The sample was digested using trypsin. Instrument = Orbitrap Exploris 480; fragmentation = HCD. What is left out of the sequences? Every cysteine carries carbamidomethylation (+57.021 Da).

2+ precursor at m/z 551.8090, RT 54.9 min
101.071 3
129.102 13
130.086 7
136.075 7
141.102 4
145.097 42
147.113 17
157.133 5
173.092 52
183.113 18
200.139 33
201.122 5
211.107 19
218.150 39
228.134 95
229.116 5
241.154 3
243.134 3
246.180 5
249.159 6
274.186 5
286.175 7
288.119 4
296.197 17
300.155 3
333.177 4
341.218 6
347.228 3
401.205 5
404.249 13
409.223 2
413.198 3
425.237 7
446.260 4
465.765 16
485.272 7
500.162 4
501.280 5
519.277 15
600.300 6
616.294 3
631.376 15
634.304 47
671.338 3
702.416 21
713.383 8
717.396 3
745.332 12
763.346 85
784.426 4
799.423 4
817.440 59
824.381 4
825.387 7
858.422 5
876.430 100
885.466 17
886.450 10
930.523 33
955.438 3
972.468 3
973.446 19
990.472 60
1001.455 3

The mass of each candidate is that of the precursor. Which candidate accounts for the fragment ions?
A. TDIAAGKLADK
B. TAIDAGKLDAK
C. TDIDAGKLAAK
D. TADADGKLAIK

B.

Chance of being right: 99%
Peak identities:
147.113	y1 +K
218.150	y2 +A
333.177	y3 +D
446.260	y4 +L
631.376	y6 +GK
702.416	y7 +A
817.440	y8 +D
409.223	y8++
930.523	y9 +I
465.765	y9++
501.280	y10++ +A
173.092	b2 +TA
286.175	b3 +I
401.205	b4 +D
885.466	b9
129.102	y1-H2O
130.086	y1-NH3
200.139	y2-H2O
201.122	y2-NH3
799.423	y8-H2O
145.097	a2
300.155	int(AID)